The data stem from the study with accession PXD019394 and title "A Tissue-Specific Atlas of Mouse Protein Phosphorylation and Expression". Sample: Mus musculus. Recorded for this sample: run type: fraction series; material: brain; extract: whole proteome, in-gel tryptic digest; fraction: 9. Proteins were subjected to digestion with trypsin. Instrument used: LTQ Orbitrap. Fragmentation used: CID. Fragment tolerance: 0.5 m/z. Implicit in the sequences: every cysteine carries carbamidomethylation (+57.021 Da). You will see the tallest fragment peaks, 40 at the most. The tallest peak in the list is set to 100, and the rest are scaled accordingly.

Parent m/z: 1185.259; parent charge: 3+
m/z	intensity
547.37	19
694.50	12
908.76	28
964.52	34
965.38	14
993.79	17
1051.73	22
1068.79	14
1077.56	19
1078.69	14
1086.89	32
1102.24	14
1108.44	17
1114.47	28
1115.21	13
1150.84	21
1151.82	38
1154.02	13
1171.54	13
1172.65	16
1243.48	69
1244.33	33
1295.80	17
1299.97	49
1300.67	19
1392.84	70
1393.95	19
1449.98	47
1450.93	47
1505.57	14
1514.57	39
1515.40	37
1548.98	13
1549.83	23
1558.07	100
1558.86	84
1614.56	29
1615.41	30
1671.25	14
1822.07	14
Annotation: 964.52 [y8] | 1077.56 [y9] | 993.79 [y17++] | 1051.73 [y18++] | 1086.89 [y19++] | 1151.82 [y20++] | 1243.48 [y22++] | 1299.97 [y23++] | 1392.84 [y25++] | 1449.98 [y26++] | 1514.57 [y27++] | 1558.07 [y28++] | 1614.56 [y29++] | 1671.25 [y30++] | 1068.79 [b10] | 1295.80 [b24++] | 1172.65 [y10-H2O] | 1549.83 [b15-H2O or y28-NH3++] | 1078.69 [y9 M+1]
Candidate sequences:
1) VLLLSEDGQILAEADGLSTN(+0.98)HWLIGTDQCVER 95%
Explained intensity: 57% | Bond coverage: 14 of 31 | Organism: Mus musculus | Neutral mass: 3552.755 Da